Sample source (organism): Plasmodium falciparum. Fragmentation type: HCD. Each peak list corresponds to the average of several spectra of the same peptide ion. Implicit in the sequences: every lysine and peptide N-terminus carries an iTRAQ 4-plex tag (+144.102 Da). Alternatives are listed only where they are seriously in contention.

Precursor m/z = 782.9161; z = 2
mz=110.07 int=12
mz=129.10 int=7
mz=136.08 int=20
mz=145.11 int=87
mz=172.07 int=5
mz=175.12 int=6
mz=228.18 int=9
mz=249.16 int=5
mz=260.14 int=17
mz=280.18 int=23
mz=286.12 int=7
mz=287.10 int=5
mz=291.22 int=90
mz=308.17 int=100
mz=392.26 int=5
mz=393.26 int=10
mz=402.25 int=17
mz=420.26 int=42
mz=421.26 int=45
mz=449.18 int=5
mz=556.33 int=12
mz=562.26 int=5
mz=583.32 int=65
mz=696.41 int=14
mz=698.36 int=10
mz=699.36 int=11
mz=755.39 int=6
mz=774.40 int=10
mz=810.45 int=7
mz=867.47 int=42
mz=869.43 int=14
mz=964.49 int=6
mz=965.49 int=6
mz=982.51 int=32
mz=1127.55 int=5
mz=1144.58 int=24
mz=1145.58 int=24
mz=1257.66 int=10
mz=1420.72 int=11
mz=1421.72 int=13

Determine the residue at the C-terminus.
Lysine, symbol K.

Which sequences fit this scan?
{"YIYNGNIYEK": "99%"}

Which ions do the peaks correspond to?
- 136.08: Y immonium
- 145.11: intact tag
- 172.07: NG internal
- 280.18: a_1
- 286.12: NGN internal
- 291.22: y_1
- 308.17: b_1
- 393.26: a_2
- 402.25: y_2-H2O
- 420.26: y_2
- 421.26: b_2
- 449.18: YNGN internal
- 556.33: a_3
- 583.32: y_3
- 696.41: y_4
- 698.36: b_4
- 755.39: b_5
- 774.40: prec-NH3^2+
- 810.45: y_5
- 867.47: y_6
- 869.43: b_6
- 965.49: b_7-NH3
- 982.51: b_7
- 1144.58: y_8
- 1145.58: b_8
- 1257.66: y_9